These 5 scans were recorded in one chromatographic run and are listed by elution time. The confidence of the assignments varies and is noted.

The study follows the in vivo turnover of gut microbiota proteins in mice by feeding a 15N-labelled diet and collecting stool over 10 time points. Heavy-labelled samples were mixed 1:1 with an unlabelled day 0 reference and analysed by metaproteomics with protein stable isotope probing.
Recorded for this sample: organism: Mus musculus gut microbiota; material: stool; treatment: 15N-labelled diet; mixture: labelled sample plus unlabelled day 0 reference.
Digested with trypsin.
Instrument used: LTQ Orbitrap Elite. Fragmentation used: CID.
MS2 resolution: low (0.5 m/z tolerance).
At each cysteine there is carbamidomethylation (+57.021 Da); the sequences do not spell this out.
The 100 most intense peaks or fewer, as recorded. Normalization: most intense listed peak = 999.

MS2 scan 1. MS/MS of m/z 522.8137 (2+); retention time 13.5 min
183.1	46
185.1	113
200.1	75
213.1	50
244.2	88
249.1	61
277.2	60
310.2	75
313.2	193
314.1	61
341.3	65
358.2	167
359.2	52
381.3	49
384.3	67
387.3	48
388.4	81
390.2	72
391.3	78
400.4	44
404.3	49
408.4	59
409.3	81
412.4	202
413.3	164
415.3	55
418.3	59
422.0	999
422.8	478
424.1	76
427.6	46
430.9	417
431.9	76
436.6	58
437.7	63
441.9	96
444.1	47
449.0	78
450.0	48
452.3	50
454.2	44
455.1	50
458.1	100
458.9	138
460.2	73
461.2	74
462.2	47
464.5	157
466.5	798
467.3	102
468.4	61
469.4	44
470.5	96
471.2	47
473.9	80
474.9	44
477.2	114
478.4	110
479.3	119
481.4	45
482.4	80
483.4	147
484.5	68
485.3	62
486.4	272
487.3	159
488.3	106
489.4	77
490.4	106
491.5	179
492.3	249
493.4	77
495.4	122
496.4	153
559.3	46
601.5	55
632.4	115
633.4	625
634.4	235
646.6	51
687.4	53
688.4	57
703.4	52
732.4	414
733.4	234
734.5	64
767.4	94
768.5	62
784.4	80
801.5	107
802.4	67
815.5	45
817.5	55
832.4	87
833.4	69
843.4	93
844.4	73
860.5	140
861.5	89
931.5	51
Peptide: IAQVFKNPK (0.98)
Elemental formula: C49H81N13O12
Peaks accounted for: 244.2 (y2), 358.2 (y3), 486.4 (y4), 633.4 (y5), 732.4 (y6), 860.5 (y7), 430.9 (y7(2+)), 931.5 (y8), 466.5 (y8(2+)), 185.1 (b2), 313.2 (b3), 559.3 (b5), 687.4 (b6), 801.5 (b7), 843.4 (y7-NH3), 784.4 (b7-NH3), 359.2 (y3 isotope), 634.4 (y5 isotope), 733.4 (y6 isotope), 802.4 (b7 isotope), 861.5 (y7 isotope)

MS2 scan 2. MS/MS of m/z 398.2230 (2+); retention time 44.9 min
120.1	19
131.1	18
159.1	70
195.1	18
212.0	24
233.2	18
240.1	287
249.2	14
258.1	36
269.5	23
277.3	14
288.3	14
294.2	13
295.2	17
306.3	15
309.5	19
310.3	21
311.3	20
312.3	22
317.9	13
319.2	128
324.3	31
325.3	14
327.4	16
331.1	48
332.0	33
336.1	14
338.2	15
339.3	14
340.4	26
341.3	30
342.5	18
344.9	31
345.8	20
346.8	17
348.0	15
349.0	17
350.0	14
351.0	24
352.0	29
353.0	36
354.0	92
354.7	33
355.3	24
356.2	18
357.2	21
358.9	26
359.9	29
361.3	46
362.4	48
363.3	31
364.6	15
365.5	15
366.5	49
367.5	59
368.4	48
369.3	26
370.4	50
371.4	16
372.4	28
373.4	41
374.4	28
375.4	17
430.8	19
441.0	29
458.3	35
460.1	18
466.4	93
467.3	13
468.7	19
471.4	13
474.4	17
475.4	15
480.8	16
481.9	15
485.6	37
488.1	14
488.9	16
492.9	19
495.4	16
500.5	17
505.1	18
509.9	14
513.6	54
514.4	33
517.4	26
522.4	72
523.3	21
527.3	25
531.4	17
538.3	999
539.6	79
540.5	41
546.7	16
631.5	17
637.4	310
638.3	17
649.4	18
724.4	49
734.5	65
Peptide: ASVPFFK (0.90)
Elemental formula: C40H58N8O9
Peaks accounted for: 538.3 (y4), 637.4 (y5), 319.2 (y5(2+)), 724.4 (y6), 159.1 (b2), 258.1 (b3), 355.3 (b4), 354.0 (y6-H2O(2+)), 240.1 (b3-H2O), 638.3 (y5 isotope)

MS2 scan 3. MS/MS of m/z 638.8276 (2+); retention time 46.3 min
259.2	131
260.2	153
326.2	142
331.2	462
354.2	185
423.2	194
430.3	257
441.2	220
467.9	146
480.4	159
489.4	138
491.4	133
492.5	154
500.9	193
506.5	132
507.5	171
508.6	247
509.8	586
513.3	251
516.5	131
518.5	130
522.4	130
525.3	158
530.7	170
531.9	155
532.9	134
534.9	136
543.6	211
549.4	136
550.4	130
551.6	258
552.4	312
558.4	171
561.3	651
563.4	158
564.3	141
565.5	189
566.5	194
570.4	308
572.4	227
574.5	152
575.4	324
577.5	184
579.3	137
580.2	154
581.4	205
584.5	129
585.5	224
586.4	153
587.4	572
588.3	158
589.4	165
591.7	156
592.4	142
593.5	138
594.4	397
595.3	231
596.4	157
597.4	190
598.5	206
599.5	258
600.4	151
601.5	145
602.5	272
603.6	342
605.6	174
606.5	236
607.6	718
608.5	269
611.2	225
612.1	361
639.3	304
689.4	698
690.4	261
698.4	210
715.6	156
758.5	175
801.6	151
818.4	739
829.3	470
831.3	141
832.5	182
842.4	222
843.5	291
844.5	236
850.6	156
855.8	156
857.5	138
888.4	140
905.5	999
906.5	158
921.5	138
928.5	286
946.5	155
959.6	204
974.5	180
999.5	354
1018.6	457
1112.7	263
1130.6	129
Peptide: EEISEQMVALK (0.99)
Elemental formula: C54H93N13O20S
Peaks accounted for: 260.2 (y2), 331.2 (y3), 430.3 (y4), 561.3 (y5), 689.4 (y6), 818.4 (y7), 905.5 (y8), 1018.6 (y9), 509.8 (y9(2+)), 574.5 (y10(2+)), 259.2 (b2), 1130.6 (b10), 888.4 (y8-NH3), 354.2 (b3-H2O), 441.2 (b4-H2O), 829.3 (b7-H2O), 999.5 (b9-H2O), 690.4 (y6 isotope), 906.5 (y8 isotope)

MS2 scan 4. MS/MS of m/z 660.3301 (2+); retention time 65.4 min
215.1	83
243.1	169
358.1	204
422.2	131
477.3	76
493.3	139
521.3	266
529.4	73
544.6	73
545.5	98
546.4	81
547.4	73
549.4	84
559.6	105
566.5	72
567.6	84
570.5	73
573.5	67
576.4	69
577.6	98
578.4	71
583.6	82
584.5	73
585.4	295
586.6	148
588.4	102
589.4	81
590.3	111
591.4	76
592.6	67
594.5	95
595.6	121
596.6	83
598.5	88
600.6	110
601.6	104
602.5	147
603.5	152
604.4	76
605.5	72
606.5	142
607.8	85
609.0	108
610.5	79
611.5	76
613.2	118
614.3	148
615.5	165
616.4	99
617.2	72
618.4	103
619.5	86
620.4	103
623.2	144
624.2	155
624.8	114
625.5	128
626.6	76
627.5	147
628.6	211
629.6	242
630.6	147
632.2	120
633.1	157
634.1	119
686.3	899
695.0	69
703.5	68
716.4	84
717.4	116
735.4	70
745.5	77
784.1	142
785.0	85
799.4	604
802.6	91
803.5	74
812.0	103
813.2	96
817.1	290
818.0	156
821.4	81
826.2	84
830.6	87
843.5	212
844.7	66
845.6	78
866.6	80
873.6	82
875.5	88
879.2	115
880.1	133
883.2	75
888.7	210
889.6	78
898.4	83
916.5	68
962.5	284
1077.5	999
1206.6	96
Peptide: not identified

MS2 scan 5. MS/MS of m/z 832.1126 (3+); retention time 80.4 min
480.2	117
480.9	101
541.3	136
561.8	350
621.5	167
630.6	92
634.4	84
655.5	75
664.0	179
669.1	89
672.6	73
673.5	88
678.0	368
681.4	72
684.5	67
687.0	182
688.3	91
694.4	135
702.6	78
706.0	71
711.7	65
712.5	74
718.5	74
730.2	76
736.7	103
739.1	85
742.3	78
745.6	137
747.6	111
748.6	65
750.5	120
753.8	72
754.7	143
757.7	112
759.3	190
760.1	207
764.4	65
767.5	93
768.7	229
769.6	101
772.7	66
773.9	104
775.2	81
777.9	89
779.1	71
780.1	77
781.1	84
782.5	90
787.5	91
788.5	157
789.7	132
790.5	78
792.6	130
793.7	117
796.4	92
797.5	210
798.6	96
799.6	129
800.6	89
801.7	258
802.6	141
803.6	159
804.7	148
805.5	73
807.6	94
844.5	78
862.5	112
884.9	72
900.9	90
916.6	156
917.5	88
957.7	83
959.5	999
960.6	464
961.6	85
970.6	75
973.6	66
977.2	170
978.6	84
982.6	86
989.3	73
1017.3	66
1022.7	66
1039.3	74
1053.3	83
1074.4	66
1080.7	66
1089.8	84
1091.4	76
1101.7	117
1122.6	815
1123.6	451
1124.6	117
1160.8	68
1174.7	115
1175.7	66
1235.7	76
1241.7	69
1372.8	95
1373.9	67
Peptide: KLEGIDFLGQGTIYPDIIESGTK (0.90)
Elemental formula: C113H180N26O37
Peaks accounted for: 634.4 (y6), 862.5 (y8), 959.5 (y9), 1122.6 (y10), 561.8 (y10(2+)), 1235.7 (y11), 669.1 (y12(2+)), 541.3 (b5), 916.6 (b8), 973.6 (b9), 1101.7 (b10), 630.6 (b12(2+)), 1372.8 (b13), 687.0 (b13(2+)), 768.7 (b14(2+)), 844.5 (y8-H2O), 1241.7 (b12-H2O), 621.5 (b12-H2O(2+)), 678.0 (b13-H2O(2+)), 978.6 (b18-H2O(2+)), 1174.7 (b22(2+) or y22-H2O(2+)), 917.5 (b8 isotope), 960.6 (y9 isotope), 1123.6 (y10 isotope), 1373.9 (b13 isotope)